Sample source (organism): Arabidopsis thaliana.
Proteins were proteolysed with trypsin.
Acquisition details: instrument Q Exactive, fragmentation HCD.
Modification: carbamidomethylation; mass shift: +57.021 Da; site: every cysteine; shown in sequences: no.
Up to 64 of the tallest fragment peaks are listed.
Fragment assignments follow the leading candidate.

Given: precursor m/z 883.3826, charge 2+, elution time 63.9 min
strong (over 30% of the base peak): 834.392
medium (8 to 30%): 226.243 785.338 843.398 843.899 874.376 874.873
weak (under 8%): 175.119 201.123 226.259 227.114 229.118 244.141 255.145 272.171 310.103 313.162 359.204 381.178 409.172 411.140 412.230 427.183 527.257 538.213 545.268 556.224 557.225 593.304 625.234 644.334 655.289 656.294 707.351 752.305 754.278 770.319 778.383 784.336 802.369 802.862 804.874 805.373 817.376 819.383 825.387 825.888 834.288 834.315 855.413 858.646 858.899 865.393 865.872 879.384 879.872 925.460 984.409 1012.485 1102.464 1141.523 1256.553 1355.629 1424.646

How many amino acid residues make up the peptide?
Peptide length = 15 residues.

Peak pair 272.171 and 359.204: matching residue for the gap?
Delta = 87.033; match: serine (S) (residue mass 87.032).

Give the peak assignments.
y1 (175.119); y2 (272.171); y3 (359.204); y5 (593.304); y6 (707.351); y7 (778.383); y8 (925.460); y9 (1012.485); y10 (1141.523); y11 (1256.553); y12 (1355.629); b2 (244.141); b3 (411.140); b5 (625.234); b6 (754.278); y2-NH3 (255.145); y13-H3PO4 (1424.646); b2-NH3 (227.114); b3-H3PO4 (313.162); b4-H3PO4 (412.230); b5-H3PO4 (527.257); b6-H3PO4 (656.294); b12-H3PO4++ (655.289); precursor-H3PO4++ (834.392); precursor-H2O++ (874.376); precursor-NH3++ (874.873)

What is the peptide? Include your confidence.
SRS(+79.97)VDESFANSFSPR, very high

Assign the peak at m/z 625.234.
That peak, m/z 625.234, is b5: the first 5 residues (SRSVD), charge 1+.

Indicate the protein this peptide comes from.
MLO-like protein 6 (MLO6, Q94KB7), residues 501 to 515 (other genes whose proteins hold it: 2).

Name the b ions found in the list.
b2, b3, b5 and b6.

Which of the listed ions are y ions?
y1, y2, y3, y5, y6, y7, y8, y9, y10, y11 and y12.